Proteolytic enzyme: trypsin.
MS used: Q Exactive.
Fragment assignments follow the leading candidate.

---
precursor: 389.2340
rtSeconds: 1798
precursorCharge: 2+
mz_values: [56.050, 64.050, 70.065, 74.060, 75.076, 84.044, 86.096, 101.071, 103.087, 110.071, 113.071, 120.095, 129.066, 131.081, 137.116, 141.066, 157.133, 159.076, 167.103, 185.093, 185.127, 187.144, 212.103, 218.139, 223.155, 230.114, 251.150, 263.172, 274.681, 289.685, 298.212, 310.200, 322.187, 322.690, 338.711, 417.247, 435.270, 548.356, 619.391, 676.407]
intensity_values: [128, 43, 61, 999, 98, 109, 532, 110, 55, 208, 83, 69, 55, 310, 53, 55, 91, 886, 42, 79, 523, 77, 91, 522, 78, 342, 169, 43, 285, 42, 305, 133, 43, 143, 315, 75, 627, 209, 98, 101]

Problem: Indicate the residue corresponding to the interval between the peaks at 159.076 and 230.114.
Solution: Peak-to-peak difference 71.038; matches alanine (A), residue mass 71.037.

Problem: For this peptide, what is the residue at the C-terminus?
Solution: R = arginine.

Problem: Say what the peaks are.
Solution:
m/z 74.060: a_1
m/z 86.096: L/I immonium
m/z 101.071: int GA-CO
m/z 110.071: H immonium
m/z 129.066: int GA
m/z 131.081: a_2
m/z 141.066: b_2-H2O
m/z 159.076: b_2
m/z 185.127: y_1
m/z 212.103: b_3-H2O
m/z 223.155: int LH-CO
m/z 230.114: b_3
m/z 251.150: int LH
m/z 274.681: y_4^2
m/z 298.212: y_2
m/z 310.200: y_5^2
m/z 322.187: int ALH
m/z 338.711: y_6^2
m/z 435.270: y_3
m/z 548.356: y_4
m/z 619.391: y_5
m/z 676.407: y_6

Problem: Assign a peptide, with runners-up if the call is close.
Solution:
1. TGALHLR(+10)	secure, 99%

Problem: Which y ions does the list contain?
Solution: y1, y2, y3, y4, y5 and y6.

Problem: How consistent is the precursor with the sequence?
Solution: From the calculated m/z, 389.2339, an error of +0.3 ppm follows.

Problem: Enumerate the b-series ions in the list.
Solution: b2 and b3.